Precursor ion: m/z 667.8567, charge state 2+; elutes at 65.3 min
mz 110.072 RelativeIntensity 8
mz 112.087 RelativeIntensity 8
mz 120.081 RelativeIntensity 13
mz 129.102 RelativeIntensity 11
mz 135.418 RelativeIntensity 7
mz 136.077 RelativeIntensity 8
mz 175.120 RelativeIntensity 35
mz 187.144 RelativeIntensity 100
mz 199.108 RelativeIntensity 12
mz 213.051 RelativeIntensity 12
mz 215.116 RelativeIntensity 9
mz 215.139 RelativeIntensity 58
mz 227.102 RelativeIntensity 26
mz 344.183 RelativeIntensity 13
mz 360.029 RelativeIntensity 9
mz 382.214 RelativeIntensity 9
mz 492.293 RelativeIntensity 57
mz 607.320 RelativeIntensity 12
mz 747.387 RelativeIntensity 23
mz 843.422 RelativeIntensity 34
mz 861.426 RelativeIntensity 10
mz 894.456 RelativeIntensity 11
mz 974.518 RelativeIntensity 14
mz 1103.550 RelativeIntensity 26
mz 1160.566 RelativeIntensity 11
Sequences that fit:
#1 TLELDRDLFGR | 99%
Elemental formula: C58H95N17O19
Precursor mass error: -0.1 ppm
Intensity explained: 72%
Bond coverage: 6 of 10
Neutral mass: 1333.699 Da
Peak annotations:
mz 110.072 RelativeIntensity 8 label n/a
mz 112.087 RelativeIntensity 8 label immonium R-17
mz 120.081 RelativeIntensity 13 label immonium F
mz 129.102 RelativeIntensity 11 label n/a
mz 135.418 RelativeIntensity 7 label n/a
mz 136.077 RelativeIntensity 8 label n/a
mz 175.120 RelativeIntensity 35 label y1
mz 187.144 RelativeIntensity 100 label a2
mz 199.108 RelativeIntensity 12 label n/a
mz 213.051 RelativeIntensity 12 label n/a
mz 215.116 RelativeIntensity 9 label y2-17
mz 215.139 RelativeIntensity 58 label b2
mz 227.102 RelativeIntensity 26 label n/a
mz 344.183 RelativeIntensity 13 label b3
mz 360.029 RelativeIntensity 9 label n/a
mz 382.214 RelativeIntensity 9 label y6^2+
mz 492.293 RelativeIntensity 57 label y4
mz 607.320 RelativeIntensity 12 label y5
mz 747.387 RelativeIntensity 23 label n/a
mz 843.422 RelativeIntensity 34 label b7
mz 861.426 RelativeIntensity 10 label y7-17
mz 894.456 RelativeIntensity 11 label n/a
mz 974.518 RelativeIntensity 14 label n/a
mz 1103.550 RelativeIntensity 26 label y9-17
mz 1160.566 RelativeIntensity 11 label n/a

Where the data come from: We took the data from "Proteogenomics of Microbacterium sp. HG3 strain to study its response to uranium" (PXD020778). The sample material stems from Microbacterium sp. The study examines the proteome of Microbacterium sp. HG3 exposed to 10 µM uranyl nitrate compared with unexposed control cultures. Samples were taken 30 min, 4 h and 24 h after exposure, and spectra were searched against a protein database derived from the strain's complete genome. Sample conditions: strain: HG3. Peptides were produced with trypsin as the protease. Acquisition instrument: Q Exactive HF.